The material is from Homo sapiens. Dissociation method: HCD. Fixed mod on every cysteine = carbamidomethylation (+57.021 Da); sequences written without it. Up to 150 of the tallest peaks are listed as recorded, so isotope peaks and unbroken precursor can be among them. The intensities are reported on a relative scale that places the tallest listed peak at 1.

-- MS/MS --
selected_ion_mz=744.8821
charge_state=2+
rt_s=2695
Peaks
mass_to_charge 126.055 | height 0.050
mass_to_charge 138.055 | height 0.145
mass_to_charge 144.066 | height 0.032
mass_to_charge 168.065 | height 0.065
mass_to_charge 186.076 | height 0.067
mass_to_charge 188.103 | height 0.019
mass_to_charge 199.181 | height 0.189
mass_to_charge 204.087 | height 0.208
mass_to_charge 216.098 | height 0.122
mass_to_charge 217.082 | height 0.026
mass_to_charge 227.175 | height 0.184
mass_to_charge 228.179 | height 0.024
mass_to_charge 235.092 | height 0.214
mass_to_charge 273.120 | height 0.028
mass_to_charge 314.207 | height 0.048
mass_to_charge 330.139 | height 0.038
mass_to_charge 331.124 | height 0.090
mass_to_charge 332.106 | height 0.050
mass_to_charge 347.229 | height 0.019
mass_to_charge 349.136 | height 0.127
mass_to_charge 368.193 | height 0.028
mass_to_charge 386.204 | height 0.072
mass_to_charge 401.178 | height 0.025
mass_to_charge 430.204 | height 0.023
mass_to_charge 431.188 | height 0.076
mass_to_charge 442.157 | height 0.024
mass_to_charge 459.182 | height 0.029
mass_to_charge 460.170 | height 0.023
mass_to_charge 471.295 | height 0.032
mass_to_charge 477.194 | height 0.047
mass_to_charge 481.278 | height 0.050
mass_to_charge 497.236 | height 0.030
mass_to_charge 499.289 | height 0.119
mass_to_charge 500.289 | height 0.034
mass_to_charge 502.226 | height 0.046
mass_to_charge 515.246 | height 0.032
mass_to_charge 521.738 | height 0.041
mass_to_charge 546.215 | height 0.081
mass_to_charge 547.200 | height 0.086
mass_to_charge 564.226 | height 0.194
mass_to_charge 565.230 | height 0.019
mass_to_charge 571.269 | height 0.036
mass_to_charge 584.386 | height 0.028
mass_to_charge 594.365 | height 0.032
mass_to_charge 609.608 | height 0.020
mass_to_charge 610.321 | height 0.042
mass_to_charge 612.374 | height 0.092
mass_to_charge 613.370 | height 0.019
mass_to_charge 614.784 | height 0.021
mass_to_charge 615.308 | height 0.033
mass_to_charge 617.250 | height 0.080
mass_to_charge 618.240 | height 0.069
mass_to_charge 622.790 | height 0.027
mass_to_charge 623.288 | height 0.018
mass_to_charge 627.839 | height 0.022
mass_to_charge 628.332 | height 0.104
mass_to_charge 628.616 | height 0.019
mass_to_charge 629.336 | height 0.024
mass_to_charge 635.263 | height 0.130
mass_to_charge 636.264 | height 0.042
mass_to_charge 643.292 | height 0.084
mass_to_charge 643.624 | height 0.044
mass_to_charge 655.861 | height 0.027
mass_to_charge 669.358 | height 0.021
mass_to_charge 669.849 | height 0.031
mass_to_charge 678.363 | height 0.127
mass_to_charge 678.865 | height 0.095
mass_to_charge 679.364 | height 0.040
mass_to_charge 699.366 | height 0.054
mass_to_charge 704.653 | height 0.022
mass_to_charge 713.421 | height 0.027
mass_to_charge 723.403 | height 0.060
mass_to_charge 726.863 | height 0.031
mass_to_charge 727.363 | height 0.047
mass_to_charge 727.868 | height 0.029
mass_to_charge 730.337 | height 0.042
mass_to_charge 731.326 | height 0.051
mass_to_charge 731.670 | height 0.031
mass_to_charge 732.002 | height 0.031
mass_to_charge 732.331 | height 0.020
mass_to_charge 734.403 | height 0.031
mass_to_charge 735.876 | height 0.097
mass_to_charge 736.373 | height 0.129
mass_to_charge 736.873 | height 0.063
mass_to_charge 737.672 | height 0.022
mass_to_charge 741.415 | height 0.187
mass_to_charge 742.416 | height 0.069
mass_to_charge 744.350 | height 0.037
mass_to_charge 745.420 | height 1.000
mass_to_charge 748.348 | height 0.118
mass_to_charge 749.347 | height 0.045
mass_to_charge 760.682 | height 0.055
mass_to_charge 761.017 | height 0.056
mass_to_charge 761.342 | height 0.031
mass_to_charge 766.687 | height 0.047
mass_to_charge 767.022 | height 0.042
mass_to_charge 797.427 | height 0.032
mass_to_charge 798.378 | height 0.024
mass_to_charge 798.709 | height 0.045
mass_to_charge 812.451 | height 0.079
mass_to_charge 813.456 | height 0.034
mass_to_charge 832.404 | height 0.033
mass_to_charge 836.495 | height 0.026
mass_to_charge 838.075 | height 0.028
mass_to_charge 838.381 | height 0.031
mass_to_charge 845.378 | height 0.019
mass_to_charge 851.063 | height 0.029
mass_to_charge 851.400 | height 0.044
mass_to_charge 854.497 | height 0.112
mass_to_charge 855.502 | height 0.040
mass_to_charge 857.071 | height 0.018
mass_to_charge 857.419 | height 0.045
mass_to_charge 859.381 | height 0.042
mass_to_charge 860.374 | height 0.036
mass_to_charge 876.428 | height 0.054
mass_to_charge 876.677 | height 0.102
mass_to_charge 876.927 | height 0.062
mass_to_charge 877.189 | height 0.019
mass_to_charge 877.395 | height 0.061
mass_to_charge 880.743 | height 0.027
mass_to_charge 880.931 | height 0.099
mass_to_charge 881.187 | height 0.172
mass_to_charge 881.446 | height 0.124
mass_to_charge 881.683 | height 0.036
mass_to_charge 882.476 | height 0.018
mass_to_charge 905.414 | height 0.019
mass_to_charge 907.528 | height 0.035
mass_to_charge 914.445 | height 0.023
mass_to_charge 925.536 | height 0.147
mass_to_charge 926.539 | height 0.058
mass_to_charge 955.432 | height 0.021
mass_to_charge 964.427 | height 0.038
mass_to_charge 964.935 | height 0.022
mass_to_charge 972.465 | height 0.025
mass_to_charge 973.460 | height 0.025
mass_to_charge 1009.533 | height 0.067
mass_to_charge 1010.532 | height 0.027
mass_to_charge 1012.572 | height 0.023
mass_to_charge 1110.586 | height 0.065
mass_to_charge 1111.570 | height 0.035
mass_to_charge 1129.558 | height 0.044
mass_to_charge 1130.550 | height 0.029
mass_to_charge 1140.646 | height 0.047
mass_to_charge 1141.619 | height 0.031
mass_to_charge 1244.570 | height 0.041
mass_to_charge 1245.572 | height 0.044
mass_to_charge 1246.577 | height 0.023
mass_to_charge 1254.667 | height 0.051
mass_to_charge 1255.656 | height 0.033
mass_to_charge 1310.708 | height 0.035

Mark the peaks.
  235.092 y2 +TD
  349.136 y3 +N
  477.194 y4 +Q
  564.226 y5 +S
  635.263 y6 +A
  748.348 y7 +L
  877.395 y8 +E
  227.175 b2 +IL
  314.207 b3 +S
  499.289 b6 +GGA
  612.374 b7 +L
  741.415 b8 +E
  854.497 b9 +L
  925.536 b10 +A
  1012.572 b11 +S
  1254.667 b13 +QN
  217.082 y2-H2O
  331.124 y3-H2O
  332.106 y3-NH3
  459.182 y4-H2O
  460.170 y4-NH3
  546.215 y5-H2O
  547.200 y5-NH3
  617.250 y6-H2O
  618.240 y6-NH3
  730.337 y7-H2O
  731.326 y7-NH3
  859.381 y8-H2O
  972.465 y9-H2O
  1244.570 y13-H2O
  481.278 b6-H2O
  594.365 b7-H2O
  723.403 b8-H2O
  836.495 b9-H2O
  907.528 b10-H2O
  199.181 a2
  471.295 a6
  713.421 a8
  735.876 precursor-H2O 2+
  736.373 precursor-NH3 2+
  188.103 internal SQ-CO
  216.098 internal SQ
  273.120 internal SGGA
  330.139 internal SQN
  401.178 internal ASQN
  431.188 internal SQNT
  228.179 b2 iso1
  500.289 b6 iso1
  565.230 y5 iso1
  636.264 y6 iso1
  732.331 y7-NH3 iso1
  736.873 precursor-NH3 2+ iso1
  742.416 b8 iso1
  749.347 y7 iso1
  855.502 b9 iso1
  926.539 b10 iso1
  973.460 y9-H2O iso1
  1245.572 y13-H2O iso1
  1246.577 y13-H2O iso2

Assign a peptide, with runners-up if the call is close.
ILSGGALELASQNTD
ID confidence: 99%

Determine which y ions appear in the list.
y2, y3, y4, y5, y6, y7 and y8.

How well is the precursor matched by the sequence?
A theoretical m/z of 744.8807 puts the error at +1.9 ppm.